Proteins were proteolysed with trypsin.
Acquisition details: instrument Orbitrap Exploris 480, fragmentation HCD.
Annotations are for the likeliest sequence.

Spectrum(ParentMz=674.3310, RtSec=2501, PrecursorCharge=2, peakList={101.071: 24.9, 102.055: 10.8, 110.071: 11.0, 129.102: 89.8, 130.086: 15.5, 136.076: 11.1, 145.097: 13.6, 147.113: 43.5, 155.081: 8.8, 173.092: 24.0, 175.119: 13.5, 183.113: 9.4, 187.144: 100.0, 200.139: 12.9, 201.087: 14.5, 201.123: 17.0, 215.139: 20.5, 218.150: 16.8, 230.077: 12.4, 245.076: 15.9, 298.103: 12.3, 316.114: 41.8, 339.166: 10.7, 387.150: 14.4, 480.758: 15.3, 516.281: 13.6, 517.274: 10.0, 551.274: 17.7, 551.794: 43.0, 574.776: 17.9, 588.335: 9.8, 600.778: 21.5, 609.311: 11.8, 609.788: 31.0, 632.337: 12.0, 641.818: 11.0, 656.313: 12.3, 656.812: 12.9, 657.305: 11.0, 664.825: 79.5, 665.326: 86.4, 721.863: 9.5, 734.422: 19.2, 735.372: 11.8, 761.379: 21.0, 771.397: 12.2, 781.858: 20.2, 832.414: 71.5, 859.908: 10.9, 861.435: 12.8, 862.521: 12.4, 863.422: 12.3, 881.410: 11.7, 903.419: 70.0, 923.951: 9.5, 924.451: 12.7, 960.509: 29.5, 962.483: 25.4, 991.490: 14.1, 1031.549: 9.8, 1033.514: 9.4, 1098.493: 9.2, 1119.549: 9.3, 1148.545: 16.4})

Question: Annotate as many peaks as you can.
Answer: immonium Q 101.071; a1 102.055; y1-H2O 129.102; y1-NH3 130.086; y1 147.113; a2 201.123; b3-H2O 339.166; y9-H2O++ 551.274; y5 588.335; prec-H2O++ 665.326; y6 735.372; y7 863.422; y8 991.490; y9 1119.549

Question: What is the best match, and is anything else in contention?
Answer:
1) EVQQQM(+15.99)AEQLK: 0.99